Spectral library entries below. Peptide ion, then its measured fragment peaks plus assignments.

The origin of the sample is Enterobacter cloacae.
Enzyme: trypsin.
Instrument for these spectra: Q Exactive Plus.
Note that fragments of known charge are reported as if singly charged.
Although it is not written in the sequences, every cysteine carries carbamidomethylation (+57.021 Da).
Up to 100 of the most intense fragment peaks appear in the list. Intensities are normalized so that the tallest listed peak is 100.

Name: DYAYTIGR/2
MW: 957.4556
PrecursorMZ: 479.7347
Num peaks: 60
70.066 7
70.402 1
72.082 11
74.061 2 imm(T)
84.045 3
84.081 2
85.040 2
86.097 17 imm(L/I)
88.040 2 a1
101.071 1
102.056 3
110.072 3
112.088 2 imm(R-NH3)
120.081 3
129.103 2
136.076 20 imm(Y)
143.118 2 internal IG-CO
146.060 1
157.060 1
158.093 2 y1-NH3
171.113 1 internal IG
175.119 9 y1
183.149 2
187.144 1 internal TI-CO
188.071 1
191.082 3
201.123 2
206.081 2
207.113 5 internal YA-CO
215.114 3 y2-NH3
215.139 1 internal TI
217.134 2
232.141 4 y2
233.092 4
235.108 3 internal YA
245.129 2
251.103 100 a2
261.088 1 b2-H2O
265.119 1 internal YT
279.098 33 b2
316.166 2
318.145 1 internal AYT-H2O
328.199 2 y3-NH3
336.156 3 internal AYT
345.225 6 y3
350.135 7 b3
414.247 2
440.238 1
446.273 24 y4
499.337 2
515.236 1
527.334 2
568.293 1
591.327 2 y5-H2O
592.318 2
609.337 43 y5
662.364 3 y6-H2O
680.374 61 y6
828.416 2
875.414 5
Estimated probability: 99%